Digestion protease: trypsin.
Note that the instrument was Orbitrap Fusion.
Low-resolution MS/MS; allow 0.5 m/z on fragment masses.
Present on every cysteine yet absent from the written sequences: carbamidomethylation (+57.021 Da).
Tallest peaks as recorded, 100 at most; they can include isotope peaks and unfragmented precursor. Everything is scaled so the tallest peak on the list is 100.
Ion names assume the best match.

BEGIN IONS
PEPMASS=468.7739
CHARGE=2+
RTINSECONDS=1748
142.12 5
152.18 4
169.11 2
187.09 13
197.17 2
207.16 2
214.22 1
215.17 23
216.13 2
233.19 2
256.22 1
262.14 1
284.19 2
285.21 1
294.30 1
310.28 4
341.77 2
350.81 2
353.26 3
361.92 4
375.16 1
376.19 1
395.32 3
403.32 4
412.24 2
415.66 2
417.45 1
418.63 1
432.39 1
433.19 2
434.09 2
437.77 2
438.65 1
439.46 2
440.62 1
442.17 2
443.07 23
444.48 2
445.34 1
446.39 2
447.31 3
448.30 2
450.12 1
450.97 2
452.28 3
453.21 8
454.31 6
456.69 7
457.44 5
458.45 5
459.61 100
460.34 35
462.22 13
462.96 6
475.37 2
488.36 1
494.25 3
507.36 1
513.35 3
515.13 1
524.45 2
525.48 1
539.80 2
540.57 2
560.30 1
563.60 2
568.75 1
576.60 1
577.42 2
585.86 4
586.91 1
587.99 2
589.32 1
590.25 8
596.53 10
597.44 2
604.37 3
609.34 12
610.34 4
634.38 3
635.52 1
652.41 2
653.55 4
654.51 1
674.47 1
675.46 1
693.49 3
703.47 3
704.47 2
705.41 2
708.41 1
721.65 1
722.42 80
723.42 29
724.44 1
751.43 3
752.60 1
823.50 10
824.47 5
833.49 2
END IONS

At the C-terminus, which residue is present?
Lysine, i.e. K.

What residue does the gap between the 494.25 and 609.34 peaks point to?
Subtraction gives 115.09, which matches the residue mass of aspartate (D) (115.03).

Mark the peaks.
m/z 395.32: y3 +TFK
m/z 494.25: y4 +V
m/z 609.34: y5 +D
m/z 722.42: y6 +L
m/z 823.50: y7 +T
m/z 412.24: y7++
m/z 215.17: b2 +LT
m/z 310.28: b3-H2O
m/z 187.09: a2
m/z 459.61: parent-H2O++
m/z 610.34: y5 isotope
m/z 723.42: y6 isotope
m/z 824.47: y7 isotope

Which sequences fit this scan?
LTLDVTFK (99%)

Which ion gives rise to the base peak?
The peak at m/z 459.61 is assigned to parent-H2O++, which represents the whole peptide after loss of water.

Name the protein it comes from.
3-hydroxyacyl-[acyl-carrier-protein] dehydratase (fabZ, A0AAC9QW93), residues 103 to 110.